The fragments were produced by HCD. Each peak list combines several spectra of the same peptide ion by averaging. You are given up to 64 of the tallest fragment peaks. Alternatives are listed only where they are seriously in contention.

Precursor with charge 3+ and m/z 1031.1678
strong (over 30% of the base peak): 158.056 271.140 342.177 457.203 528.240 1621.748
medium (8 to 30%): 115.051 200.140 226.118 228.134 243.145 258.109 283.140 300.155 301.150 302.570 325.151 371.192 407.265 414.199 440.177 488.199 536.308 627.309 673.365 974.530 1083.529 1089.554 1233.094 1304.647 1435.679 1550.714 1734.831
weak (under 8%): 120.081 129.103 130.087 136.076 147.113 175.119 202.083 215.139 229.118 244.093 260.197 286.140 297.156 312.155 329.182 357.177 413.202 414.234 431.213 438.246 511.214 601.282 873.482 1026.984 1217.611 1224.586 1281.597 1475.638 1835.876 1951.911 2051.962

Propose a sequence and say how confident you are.
(+43.01)-NIADAVNSVLTDTIADMSQDTSIHEFIK
Estimated probability: 99%

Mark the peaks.
147.113 → y1
260.197 → y2
407.265 → y3
536.308 → y4
673.365 → y5
873.482 → y7
974.530 → y8
1089.554 → y9
1217.611 → y10
1304.647 → y11
1435.679 → y12
1550.714 → y13
1621.748 → y14
1734.831 → y15
1835.876 → y16
2051.962 → y18
1233.094 → y22^2+
158.056 → b1
271.140 → b2
342.177 → b3
457.203 → b4
528.240 → b5
627.309 → b6
129.103 → y1-H2O
130.087 → y1-NH3
1224.586 → y22-NH3^2+
325.151 → b3-NH3
440.177 → b4-NH3
511.214 → b5-NH3
243.145 → a2
202.083 → internal-NS
215.139 → internal-LT
244.093 → internal-QD
258.109 → internal-ADA
283.140 → internal-VNS-H2O
286.140 → internal-DAV
300.155 → internal-IAD
301.150 → internal-VNS
357.177 → internal-ADAV
371.192 → internal-IADA
414.234 → internal-NSVL
431.213 → internal-LTDT
120.081 → F immonium

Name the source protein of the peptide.
Uncharacterized lipoprotein YajG (yajG, P0ADA5), residues 161 to 188.

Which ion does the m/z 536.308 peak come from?
Assignment for m/z 536.308: y4, i.e. the last 4 residues (EFIK), charge 1+.